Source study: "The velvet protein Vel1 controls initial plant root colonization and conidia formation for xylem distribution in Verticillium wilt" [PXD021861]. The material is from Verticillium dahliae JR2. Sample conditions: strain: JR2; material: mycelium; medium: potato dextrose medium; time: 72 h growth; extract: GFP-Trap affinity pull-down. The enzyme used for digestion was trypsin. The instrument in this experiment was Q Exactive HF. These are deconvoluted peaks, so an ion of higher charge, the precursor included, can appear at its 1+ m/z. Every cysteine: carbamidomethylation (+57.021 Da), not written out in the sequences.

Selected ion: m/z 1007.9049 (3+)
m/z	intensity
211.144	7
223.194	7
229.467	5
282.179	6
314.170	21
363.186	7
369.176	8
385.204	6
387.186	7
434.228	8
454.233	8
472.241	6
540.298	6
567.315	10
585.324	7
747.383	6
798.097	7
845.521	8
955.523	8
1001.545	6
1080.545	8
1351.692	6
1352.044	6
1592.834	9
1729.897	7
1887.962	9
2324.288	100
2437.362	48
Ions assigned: y3 = 363.186, y4 = 434.228, y7 = 747.383, y10 = 1080.545, y13 = 1351.692, y15 = 1592.834, y16 = 1729.897, y18 = 1887.962, y22 = 2324.288, y23 = 2437.362, b3 = 314.170, b4 = 385.204, b5 = 472.241, b6 = 585.324, b5-18 = 454.233, b6-18 = 567.315, int(IP) = 211.144, int(DASI) = 387.186
Best hit: VVDASIIPLLISAHIQTAVYGLAEIASEK
Match confidence: 0.90
Modifications: none | Elemental formula: C138H229N33O42 | Monoisotopic mass: 3020.6798 Da | Cleavages seen: 13 of 28 | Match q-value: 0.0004